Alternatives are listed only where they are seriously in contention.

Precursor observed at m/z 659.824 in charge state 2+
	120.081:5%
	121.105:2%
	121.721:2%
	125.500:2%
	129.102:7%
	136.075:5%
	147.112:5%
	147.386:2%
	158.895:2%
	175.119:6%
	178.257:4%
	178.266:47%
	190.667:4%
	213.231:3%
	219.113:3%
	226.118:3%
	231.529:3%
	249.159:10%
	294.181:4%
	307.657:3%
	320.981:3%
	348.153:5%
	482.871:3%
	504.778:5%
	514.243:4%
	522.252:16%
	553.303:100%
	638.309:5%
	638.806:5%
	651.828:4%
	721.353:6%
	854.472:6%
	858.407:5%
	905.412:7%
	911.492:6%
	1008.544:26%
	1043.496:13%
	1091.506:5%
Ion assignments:
y1+	147.112
y2+	294.181
y6+	721.353
y7+	858.407
b2+	219.113
b3+	348.153
y1-H2O+	129.102
immonium F	120.081
Best candidate: FAELHSPNEFK
Match confidence: very likely, 90%
PTMs: none; Chemical formula: C61H87N15O18; Explained intensity: 11%; Cleavages seen: 6 of 10

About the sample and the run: Sample conditions: organism: Papio (baboon). Protease for the digest: trypsin. Precursors were fragmented using HCD; instrument: Orbitrap Fusion Lumos.